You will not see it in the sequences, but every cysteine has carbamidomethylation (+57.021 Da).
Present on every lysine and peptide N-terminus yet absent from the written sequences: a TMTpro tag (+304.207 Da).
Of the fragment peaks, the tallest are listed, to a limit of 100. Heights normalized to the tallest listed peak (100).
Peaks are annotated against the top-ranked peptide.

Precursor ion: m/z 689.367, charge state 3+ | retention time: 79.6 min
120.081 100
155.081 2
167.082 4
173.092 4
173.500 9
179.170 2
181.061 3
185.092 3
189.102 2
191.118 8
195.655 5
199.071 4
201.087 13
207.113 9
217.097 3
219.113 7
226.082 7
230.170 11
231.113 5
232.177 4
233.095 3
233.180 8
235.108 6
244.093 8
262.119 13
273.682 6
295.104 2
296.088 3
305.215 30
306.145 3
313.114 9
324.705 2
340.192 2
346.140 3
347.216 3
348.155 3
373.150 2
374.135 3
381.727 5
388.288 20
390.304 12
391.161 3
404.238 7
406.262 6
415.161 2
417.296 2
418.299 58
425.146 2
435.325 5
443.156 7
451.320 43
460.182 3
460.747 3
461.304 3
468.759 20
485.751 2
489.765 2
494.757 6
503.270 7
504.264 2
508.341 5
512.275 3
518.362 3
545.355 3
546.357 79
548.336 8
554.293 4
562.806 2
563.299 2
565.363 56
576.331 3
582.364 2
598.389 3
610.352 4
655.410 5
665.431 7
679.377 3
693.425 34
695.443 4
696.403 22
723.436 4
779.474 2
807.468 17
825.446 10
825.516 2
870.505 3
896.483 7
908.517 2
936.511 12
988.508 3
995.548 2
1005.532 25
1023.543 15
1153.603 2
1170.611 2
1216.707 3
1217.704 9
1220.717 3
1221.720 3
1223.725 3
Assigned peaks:
y1 +K: 451.320
y2 +N: 565.363
y3 +M: 696.403
y4 +E: 825.446
y5 +A: 896.483
b1 +I: 418.299
b2 +Q: 546.357
b3 +F: 693.425
b4 +N: 807.468
b5 +E: 936.511
b6 +S: 1023.543
b7 +F: 1170.611
y2-NH3: 548.336
y3-NH3: 679.377
y3-NH3++: 340.192
b6-H2O: 1005.532
a1: 390.304
a2: 518.362
a3: 665.431
a4: 779.474
a5: 908.517
a6: 995.548
internal AE-CO: 173.092
internal FA-CO: 191.118
internal AE: 201.087
internal SF-CO: 207.113
internal SF-H2O: 217.097
internal FA: 219.113
internal NE-H2O: 226.082
internal SF: 235.108
internal NE: 244.093
internal FN: 262.119
internal SFA: 306.145
internal FAE: 348.155
internal FNE-H2O: 373.150
internal FNE: 391.161
immonium F: 120.081
cleaved tag: 305.215
Rank 1: IQFNESFAEMNK (confidence 99%)
Chemical formula: C80[13C]14H146N18[15N]4O27S
Calculated monoisotopic mass: 2065.0800 Da
Cleavages seen: 11 of 11
Source protein: Cytochrome c oxidase subunit 4 isoform 1, mitochondrial (Cox4i1, P10888)
Species: Rattus norvegicus
Observed mass: 2065.079 Da
Order not shown by the fragments: none

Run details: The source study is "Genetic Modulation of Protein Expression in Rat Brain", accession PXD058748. The sample is from Rattus norvegicus. Sample details: material: whole brain. Peptides were produced with trypsin as the protease. Spectra from Orbitrap Fusion, fragmentation method HCD.